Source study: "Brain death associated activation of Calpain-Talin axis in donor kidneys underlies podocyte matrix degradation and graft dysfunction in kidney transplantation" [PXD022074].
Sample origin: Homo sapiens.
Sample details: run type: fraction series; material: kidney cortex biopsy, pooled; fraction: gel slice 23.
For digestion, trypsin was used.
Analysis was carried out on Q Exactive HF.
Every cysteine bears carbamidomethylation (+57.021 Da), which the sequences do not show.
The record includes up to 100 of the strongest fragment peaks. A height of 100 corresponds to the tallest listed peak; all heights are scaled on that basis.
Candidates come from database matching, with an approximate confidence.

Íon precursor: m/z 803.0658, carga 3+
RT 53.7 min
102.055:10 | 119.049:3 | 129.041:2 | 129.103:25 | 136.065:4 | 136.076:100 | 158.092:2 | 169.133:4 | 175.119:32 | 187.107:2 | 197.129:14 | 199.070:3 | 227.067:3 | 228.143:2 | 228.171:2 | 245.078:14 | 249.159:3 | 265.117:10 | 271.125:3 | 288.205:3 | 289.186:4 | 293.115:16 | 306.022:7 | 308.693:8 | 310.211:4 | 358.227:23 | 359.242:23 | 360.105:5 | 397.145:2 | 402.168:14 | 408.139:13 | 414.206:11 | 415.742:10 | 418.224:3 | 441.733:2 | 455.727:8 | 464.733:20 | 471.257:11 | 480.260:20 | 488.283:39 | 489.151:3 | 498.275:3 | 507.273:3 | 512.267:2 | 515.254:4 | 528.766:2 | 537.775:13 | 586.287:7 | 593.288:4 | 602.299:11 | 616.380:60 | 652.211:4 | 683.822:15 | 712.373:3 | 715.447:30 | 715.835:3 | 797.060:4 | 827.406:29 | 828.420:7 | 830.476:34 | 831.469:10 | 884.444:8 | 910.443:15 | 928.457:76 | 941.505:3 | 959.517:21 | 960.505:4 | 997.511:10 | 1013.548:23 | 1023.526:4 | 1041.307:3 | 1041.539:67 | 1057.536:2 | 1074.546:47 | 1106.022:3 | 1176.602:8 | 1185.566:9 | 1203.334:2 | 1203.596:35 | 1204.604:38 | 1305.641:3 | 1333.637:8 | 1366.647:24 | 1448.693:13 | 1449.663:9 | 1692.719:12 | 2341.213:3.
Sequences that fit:
1. [+26.0157]-LGLMRDDTIYEDEDVKEAIR (85%)
Modifications: an acetaldehyde adduct on the N-terminus
Matched intensity: 86%
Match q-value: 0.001
Protein match: Cytochrome b-c1 complex subunit 7 (UQCRB, P14927)
Protein positions: 30-49
Taxon: Homo sapiens
Neutral mass: 2406.176 Da
Stretches of unproven order: L1-G2, M4-D6
Peak assignments: 102.06 Imm-E, 136.08 Imm-Y, 158.09 y1-17, 169.13 a2, 175.12 y1, 197.13 b2, 227.07 internal ED-18, 228.17 internal VK, 245.08 internal ED, 265.12 internal YE-28, 288.21 y2, 293.12 internal YE, 308.69 y5^2, 310.21 b3, 358.23 y6^2, 359.24 y3, 360.11 internal DED, 408.14 internal YED, 414.21 b7^2, 415.74 y7^2, 455.73 b8-18^2, 464.73 b8^2, 471.26 y4-17, 480.26 y8^2, 488.28 y4, 489.15 internal EDED, 512.27 b9-18^2, 528.77 y9-18^2, 537.78 y9^2, 593.29 y10-18^2, 602.30 y10^2, 616.38 y5, 683.82 y11^2, 712.37 b6, 715.45 y6, 715.84 b12-18^2, 797.06 prec-18^3, 827.41 b7, 830.48 y7, 910.44 b8-18, 928.46 b8, 941.51 y8-18, 959.52 y8, 1013.55 a9, 1023.53 b9-18, 1041.54 b9, 1074.55 y9, 1106.02 y18^2, 1176.60 a10, 1185.57 y10-18, 1203.60 y10, 1204.60 b10, 1333.64 b11, 1366.65 y11, 1448.69 b12, 1692.72 b14